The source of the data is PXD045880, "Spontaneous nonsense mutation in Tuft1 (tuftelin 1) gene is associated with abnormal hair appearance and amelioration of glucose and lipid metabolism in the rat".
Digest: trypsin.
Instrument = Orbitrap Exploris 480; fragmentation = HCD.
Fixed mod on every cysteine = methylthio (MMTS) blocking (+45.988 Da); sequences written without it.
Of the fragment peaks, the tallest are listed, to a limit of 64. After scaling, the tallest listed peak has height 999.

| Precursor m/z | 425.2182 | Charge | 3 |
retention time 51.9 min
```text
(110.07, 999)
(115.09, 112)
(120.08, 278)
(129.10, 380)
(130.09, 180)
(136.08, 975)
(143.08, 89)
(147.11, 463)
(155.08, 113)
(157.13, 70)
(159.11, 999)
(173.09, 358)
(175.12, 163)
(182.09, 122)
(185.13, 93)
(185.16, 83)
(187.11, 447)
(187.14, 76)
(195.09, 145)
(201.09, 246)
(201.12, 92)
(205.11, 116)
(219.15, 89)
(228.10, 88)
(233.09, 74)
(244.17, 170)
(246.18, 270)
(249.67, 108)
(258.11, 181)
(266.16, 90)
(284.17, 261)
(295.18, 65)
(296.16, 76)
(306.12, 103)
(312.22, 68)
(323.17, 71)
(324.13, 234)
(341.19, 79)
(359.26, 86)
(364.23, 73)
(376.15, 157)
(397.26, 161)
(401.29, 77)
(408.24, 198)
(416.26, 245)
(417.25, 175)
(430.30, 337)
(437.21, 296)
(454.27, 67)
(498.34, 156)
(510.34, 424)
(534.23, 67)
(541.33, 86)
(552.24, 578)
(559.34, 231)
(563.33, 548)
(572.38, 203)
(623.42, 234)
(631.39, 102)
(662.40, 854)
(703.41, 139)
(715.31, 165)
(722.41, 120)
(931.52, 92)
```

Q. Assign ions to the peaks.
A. 110.07 (Imm-H); 136.08 (Imm-Y); 552.24 (b5); 147.11 (y1); 129.10 (y1-H2O); 430.30 (y4); 437.21 (b4); 246.18 (y2); 324.13 (b3); 559.34 (y5); 130.09 (y1-NH3); 715.31 (b6); 195.09 (b2); 722.41 (y6); 306.12 (b3-H2O); 541.33 (y5-H2O); 359.26 (y3); 534.23 (b5-H2O)

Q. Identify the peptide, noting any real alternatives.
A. {"HGEIDYEAIVK": "near certain, 99%"}

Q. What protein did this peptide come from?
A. 26S proteasome regulatory subunit 10B (Psmc6, A6KDZ6), residues 337 to 347.

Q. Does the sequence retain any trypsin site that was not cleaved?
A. It has none.

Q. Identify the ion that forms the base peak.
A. Ion: Imm-H. m/z: 110.07. Corresponds to the immonium ion of histidine.